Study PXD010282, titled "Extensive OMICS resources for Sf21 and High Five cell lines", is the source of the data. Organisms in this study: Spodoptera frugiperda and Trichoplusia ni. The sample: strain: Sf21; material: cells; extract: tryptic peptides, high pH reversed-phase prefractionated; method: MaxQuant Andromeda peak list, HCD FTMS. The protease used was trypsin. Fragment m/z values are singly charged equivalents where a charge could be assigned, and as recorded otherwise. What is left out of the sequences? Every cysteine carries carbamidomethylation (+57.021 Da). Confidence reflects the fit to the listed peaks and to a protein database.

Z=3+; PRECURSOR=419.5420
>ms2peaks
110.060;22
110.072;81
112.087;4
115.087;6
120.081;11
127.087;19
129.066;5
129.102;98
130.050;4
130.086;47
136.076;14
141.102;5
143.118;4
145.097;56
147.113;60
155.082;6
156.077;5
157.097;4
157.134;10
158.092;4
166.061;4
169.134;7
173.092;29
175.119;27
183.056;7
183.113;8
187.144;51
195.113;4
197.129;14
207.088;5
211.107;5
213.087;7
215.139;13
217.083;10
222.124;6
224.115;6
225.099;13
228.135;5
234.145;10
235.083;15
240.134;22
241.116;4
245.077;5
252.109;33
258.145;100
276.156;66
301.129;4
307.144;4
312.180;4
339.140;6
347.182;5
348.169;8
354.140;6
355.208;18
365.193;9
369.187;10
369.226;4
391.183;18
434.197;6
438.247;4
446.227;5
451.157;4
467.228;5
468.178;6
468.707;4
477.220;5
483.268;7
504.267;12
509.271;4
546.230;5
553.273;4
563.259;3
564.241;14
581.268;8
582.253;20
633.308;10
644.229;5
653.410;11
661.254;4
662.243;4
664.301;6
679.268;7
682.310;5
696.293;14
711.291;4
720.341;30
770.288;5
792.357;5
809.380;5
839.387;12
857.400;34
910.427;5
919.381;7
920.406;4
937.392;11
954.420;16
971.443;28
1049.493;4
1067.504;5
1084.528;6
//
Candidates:
* ATINHSEIDEK [99%]
Theoretical neutral mass: 1255.6044 Da | Precursor mass error: -0.2 ppm | Share of listed intensity explained: 64% | Cleavages seen: 9 of 10 | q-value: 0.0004 | Peptide ends: one end was not made by the enzyme | Order taken from the database: A1-T2
Marked peaks:
* 258.145 = y2-H2O
* 129.102 = y1-H2O
* 110.072 = imm. H
* 276.156 = y2
* 147.113 = y1
* 145.097 = a2
* 187.144 = internal TI-CO
* 130.086 = y1-NH3
* 857.400 = y7
* 252.109 = internal NH
* 720.341 = y6
* 173.092 = b2
* 971.443 = y8
* 391.183 = y3
* 954.420 = y8-NH3
* 197.129 = internal TI-H2O
* 215.139 = internal TI
* 225.099 = internal HS
* 504.267 = y4
* 839.387 = y7-H2O
* 633.308 = y5
* 217.083 = internal SE
* 365.193 = internal INH
* 224.115 = internal NH-CO
* 155.082 = b2-H2O
* 339.140 = internal NHS
* 354.140 = internal HSE
* 1084.528 = y9
* 1067.504 = y9-NH3
* 467.228 = internal HSEI
* 207.088 = internal HS-H2O
* 477.220 = y8-H2O^2
* 245.077 = internal DE
* 228.135 = internal IN